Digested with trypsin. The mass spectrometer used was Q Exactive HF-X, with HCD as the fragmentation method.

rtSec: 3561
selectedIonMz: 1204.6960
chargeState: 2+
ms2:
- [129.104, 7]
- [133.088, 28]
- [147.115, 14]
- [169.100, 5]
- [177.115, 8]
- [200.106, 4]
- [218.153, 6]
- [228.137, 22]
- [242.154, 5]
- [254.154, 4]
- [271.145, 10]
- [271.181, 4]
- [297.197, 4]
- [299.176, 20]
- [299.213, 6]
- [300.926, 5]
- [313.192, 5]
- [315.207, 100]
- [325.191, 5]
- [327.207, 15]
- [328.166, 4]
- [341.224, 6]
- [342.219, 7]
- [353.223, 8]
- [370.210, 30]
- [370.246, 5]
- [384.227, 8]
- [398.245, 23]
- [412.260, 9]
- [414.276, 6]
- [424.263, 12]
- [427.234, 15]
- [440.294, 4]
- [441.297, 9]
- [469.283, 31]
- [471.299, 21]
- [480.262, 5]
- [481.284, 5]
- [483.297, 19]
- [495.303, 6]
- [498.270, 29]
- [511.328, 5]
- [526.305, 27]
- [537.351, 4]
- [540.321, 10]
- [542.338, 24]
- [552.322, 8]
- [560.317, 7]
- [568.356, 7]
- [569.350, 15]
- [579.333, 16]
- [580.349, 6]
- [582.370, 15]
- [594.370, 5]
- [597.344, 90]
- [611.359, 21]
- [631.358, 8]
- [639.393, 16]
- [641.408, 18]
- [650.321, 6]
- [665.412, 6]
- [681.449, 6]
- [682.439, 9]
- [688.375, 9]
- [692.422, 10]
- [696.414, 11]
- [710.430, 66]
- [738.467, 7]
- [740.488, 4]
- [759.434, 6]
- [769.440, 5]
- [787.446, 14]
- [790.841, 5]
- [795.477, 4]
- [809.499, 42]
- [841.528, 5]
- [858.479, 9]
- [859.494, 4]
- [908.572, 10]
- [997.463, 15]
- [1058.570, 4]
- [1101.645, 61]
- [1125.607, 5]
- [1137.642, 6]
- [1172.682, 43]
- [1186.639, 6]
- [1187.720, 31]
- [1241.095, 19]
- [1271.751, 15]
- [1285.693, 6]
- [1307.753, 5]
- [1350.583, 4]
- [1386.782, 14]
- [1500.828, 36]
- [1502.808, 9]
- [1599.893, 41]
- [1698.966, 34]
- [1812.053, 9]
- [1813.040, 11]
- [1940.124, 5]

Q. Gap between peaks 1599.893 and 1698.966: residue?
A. A gap of 99.073 fits valine (V), residue mass 99.068.

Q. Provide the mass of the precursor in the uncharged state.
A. Result 2407.377 Da; calc: (m/z − 1.00728) × 2.

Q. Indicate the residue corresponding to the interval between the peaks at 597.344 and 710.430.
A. Observed difference: 113.086. Matching residue: leucine or isoleucine (L/I). Residue mass: 113.084.

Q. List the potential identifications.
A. GAVVAAGAIVVNDVAPYTVVAGVPAK
Estimated probability: 0.99

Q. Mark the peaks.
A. 315.207 (y3), 597.344 (b8), 710.430 (b9), 1101.645 (y11), 1172.682 (y12), 809.499 (b10), 1599.893 (y16), 1500.828 (y15), 1698.966 (y17), 469.283 (b6), 526.305 (b7), 542.338 (y6), 398.245 (b5), 228.137 (b3), 471.299 (y5), 299.176 (int VAAG), 641.408 (y7), 579.333 (b8-18), 569.350 (a8), 1271.751 (y13), 327.207 (b4), 1386.782 (y14), 147.115 (y1), 271.145 (int AAGA), 908.572 (b11), 692.422 (b9-18), 1812.053 (y18), 631.358 (int PYTVVA), 560.317 (int PYTVV), 129.104 (y1-18), 1137.642 (b13), 341.224 (int AVVA), 414.276 (y4), 299.213 (a4), 218.153 (y2), 841.528 (y9), 313.192 (int VVN), 1307.753 (b15), 169.100 (int AP), 325.191 (int AGVP), 1940.124 (y20), 242.154 (int VAA), 200.106 (int AAG), 254.154 (int GVP), 297.197 (y3-18)

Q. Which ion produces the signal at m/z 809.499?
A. m/z 809.499 is due to b10, that is, the first 10 residues (GAVVAAGAIV), charge 1+.

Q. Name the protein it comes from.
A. 2,3,4,5-tetrahydropyridine-2,6-dicarboxylate N-acetyltransferase (dapD, A0A2R8A1P9, Carnobacterium divergens), residues 186 to 211.

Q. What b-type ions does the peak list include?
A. b3, b4, b5, b6, b7, b8, b9, b10, b11, b13 and b15.